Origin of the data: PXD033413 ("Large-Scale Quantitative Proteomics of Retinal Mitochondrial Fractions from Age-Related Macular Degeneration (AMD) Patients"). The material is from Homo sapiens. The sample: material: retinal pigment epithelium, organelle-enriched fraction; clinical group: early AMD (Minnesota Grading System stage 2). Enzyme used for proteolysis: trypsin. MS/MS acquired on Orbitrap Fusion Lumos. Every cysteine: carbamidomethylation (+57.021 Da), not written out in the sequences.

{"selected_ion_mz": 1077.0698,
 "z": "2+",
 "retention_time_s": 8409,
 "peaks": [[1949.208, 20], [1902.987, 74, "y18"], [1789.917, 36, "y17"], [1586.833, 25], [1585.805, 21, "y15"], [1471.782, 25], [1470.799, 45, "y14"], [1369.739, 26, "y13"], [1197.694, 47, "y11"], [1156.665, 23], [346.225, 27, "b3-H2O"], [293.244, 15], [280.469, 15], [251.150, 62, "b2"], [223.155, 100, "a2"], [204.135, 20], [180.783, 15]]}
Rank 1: HILGFDTGDAVLNEAAQILR [fairly high, 90%]
PTMs: none; Formula: C95H153N27O30; Share of listed intensity explained: 74%; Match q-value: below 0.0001; Source protein: RNA transcription, translation and transport factor protein (RTRAF, Q9Y224); Residues whose order the peaks leave open: H1-I2, G4-F5, G8-D9, A10-R20